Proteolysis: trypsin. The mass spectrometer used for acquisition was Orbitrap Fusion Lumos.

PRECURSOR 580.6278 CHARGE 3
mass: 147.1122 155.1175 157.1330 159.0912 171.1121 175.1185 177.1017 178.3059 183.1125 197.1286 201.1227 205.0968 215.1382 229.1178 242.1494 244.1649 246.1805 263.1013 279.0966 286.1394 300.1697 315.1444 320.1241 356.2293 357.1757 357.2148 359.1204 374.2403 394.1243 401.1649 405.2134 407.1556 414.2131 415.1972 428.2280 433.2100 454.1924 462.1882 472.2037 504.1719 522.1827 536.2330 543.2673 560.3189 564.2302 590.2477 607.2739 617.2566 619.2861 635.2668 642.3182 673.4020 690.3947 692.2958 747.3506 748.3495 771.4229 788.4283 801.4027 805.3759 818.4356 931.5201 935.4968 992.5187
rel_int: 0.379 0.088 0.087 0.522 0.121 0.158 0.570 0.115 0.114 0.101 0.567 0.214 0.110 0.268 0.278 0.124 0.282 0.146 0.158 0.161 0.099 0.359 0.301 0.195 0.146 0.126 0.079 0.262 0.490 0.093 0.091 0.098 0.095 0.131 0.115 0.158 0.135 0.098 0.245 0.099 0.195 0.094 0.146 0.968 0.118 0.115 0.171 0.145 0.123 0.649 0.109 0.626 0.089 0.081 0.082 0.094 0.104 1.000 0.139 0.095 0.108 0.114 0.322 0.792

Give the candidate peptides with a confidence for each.
YDDIGAIGFDLWQVK (99%)

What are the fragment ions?
y1 +K (147.1122); y2 +V (246.1805); y3 +Q (374.2403); y4 +W (560.3189); y5 +L (673.4020); y6 +D (788.4283); y7 +F (935.4968); y8 +G (992.5187); b2 +YD (279.0966); b3 +D (394.1243); b5 +IG (564.2302); b6 +A (635.2668); b7 +I (748.3495); b8 +G (805.3759); y3-H2O (356.2293); y3-NH3 (357.2148); b6-H2O (617.2566); a5 (536.2330); a6 (607.2739); IG internal (171.1121); GF-CO internal (177.1017); DI-CO internal (201.1227); GF internal (205.0968); DI internal (229.1178); IGA internal (242.1494); FD internal (263.1013); DIG internal (286.1394); LW internal (300.1697); WQ internal (315.1444); GFD internal (320.1241); DIGA internal (357.1757); DDIG internal (401.1649); WQV internal (414.2131); DLW internal (415.1972); LWQ internal (428.2280); IGFD internal (433.2100); W immonium (159.0912)

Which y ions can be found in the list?
y1, y2, y3, y4, y5, y6, y7 and y8.

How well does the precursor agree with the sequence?
Taking 580.6262 as the calculated m/z, the error equals +2.8 ppm.